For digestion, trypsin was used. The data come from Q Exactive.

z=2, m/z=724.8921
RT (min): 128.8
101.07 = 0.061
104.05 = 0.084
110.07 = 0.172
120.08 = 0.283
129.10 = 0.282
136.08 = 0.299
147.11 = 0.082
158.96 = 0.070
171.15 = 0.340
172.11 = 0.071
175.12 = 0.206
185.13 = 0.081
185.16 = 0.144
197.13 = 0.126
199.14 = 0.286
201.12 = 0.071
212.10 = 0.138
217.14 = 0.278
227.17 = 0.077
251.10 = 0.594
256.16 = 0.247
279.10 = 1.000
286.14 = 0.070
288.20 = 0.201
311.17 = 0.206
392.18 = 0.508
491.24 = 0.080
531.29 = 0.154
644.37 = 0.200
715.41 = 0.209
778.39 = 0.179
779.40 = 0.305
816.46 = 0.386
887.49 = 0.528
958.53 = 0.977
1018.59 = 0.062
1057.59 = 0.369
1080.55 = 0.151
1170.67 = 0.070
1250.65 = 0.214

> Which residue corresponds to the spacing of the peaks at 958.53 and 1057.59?
With a residue mass of 99.07, valine (V) matches the gap of 99.06.

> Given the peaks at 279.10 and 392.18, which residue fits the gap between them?
The gap amounts to 113.08; the matching residue is leucine or isoleucine (L/I) at residue mass 113.08.

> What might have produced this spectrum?
DYLVAATAINEIR (near certain)

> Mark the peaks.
{"175.12": "y1 +R", "288.20": "y2 +I", "531.29": "y4 +NE", "644.37": "y5 +I", "715.41": "y6 +A", "816.46": "y7 +T", "887.49": "y8 +A", "958.53": "y9 +A", "1057.59": "y10 +V", "1170.67": "y11 +L", "279.10": "b2 +DY", "392.18": "b3 +L", "491.24": "b4 +V", "251.10": "a2", "185.13": "int AI", "136.08": "Imm-Y"}

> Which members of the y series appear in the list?
y1, y2, y4, y5, y6, y7, y8, y9, y10 and y11.

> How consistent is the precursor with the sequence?
The theoretical m/z is 724.8908, which gives an error of +1.8 ppm.